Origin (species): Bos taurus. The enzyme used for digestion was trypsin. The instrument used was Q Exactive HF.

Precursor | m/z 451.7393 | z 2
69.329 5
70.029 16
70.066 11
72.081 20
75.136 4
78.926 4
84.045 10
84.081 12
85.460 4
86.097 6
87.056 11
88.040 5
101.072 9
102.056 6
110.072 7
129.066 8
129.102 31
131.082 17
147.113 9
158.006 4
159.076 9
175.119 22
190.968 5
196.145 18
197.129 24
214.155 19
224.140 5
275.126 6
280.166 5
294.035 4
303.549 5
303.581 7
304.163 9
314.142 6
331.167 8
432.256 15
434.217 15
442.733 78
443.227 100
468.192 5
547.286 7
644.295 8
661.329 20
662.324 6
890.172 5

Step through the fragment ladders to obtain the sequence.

Charge 2+ and m/z 451.7393 put the neutral mass of the precursor at 901.464 Da.

y ions, from the C-terminus, starting at water plus a proton (19.018):
y1 175.119: +156.101 = R
y2 304.163: +129.044 = E
y3 432.256: +128.093 = K
y4 547.286: +115.030 = D
y5 661.329: +114.043 = N
From the final y ion to the full peptide (MH+): 241.14 = maybe L/I + Q; order not shown

Result: [241.14]NDKER, incomplete where a mass is shown.

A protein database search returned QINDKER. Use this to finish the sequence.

QI accounts for the 241.14 gap (calc. 241.143).
The whole peptide comes to 901.462 Da, against 901.464 measured.

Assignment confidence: 99%
Peak annotations: imm. E-H2O at 84.045, imm. K-NH3 at 84.081, imm. L/I at 86.097, imm. N at 87.056, imm. D at 88.040, a1 at 101.072, imm. E at 102.056, y1 at 175.119, a2 at 214.155, b2-H2O at 224.140, y2 at 304.163, y5++ at 331.167, y3 at 432.256, prec-H2O++ at 442.733, prec-NH3++ at 443.227, y4 at 547.286, y5-NH3 at 644.295, y5 at 661.329